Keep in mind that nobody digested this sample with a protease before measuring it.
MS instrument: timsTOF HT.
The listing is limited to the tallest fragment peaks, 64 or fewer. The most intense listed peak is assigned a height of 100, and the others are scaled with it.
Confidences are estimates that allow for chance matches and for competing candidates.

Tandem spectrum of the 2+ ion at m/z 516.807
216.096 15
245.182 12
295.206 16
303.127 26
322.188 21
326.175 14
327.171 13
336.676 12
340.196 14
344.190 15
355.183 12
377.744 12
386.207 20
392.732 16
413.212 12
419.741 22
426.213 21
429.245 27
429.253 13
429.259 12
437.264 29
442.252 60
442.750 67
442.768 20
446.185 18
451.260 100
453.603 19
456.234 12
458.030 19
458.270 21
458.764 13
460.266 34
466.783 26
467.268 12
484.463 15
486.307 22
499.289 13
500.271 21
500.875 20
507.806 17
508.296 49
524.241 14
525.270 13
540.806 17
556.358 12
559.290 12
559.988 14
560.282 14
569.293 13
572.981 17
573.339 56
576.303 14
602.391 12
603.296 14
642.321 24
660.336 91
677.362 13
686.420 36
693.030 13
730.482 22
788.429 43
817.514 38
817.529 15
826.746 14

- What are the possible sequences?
  TNSKQTKLL
Certainty: 99%

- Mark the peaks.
    451.260 b8²⁺
  660.336 b6
  442.750 b8-NH3²⁺
  442.252 b8-H2O²⁺
  508.296 precursor-NH3²⁺
  788.429 b7
  817.514 y7
  303.127 b3
  642.321 b6-H2O
  730.482 y6
  486.307 internal KQTK
  386.207 b7-NH3²⁺
  507.806 precursor-H2O²⁺
  216.096 b2
  245.182 y2
  413.212 b4-H2O
  559.290 b5
  602.391 y5

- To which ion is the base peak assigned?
  The ion b8²⁺ accounts for m/z 451.260: the first 8 residues (TNSKQTKL), charge 2+.